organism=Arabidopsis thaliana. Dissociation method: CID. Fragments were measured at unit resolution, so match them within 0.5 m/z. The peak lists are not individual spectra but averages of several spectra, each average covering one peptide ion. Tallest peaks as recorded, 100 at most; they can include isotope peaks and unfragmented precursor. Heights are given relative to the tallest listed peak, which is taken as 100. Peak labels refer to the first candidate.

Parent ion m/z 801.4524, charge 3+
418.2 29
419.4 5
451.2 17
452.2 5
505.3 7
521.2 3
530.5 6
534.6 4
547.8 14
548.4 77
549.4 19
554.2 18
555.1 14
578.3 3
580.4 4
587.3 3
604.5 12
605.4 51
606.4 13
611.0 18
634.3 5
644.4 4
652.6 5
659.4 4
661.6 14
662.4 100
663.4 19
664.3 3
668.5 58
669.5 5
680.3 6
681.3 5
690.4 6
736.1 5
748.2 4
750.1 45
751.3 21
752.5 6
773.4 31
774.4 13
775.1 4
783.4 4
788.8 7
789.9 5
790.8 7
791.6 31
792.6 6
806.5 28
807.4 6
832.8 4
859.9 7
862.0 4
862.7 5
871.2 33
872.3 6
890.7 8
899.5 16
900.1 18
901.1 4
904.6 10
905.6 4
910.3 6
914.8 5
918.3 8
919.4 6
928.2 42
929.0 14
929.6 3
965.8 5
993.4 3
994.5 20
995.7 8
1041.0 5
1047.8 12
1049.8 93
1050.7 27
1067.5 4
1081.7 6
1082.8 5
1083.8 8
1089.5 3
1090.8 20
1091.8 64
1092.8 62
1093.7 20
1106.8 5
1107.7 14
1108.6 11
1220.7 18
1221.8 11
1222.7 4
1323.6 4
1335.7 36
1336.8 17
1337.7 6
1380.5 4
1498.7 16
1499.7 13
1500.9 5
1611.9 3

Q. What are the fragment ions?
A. 451.2 y1 +K(itraq8); 548.4 y2 +P; 605.4 y3 +G; 662.4 y4 +G; 791.6 y5 +E; 904.6 y6 +I; 1067.5 y7 +Y; 418.2 b1 +(itraq8)-I; 505.3 b2 +S; 994.5 b6; 1107.7 b7 +I; 1220.7 b8 +L; 611.0 b8²⁺; 1335.7 b9 +D; 668.5 b9²⁺; 1498.7 b10 +Y; 750.1 b10²⁺; 1611.9 b11 +I; 806.5 b11²⁺; 871.2 b12²⁺ +E; 899.5 b13²⁺ +G; 928.2 b14²⁺ +G; 587.3 y3-H2O; 644.4 y4-H2O; 773.4 y5-H2O; 634.3 b3-H2O; 1089.5 b7-H2O; 890.7 b13-H2O²⁺; 419.4 b1+i; 452.2 y1+i; 549.4 y2+i; 606.4 y3+i; 663.4 y4+i; 774.4 y5-H2O+i; 792.6 y5+i; 905.6 y6+i; 995.7 b6+i; 1108.6 b7+i; 1221.8 b8+i; 1336.8 b9+i; 1499.7 b10+i

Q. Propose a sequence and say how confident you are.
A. (itraq8)-ISFVDQILDYIEGGPK(itraq8) 99%

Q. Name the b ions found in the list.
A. b1, b2, b6, b7, b8, b9, b10, b11, b12, b13 and b14.

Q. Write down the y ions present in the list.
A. y1, y2, y3, y4, y5, y6 and y7.

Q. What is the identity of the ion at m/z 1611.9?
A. Ion: b11. m/z: 1611.9. Corresponds to the first 11 residues (ISFVDQILDYI), charge 1+.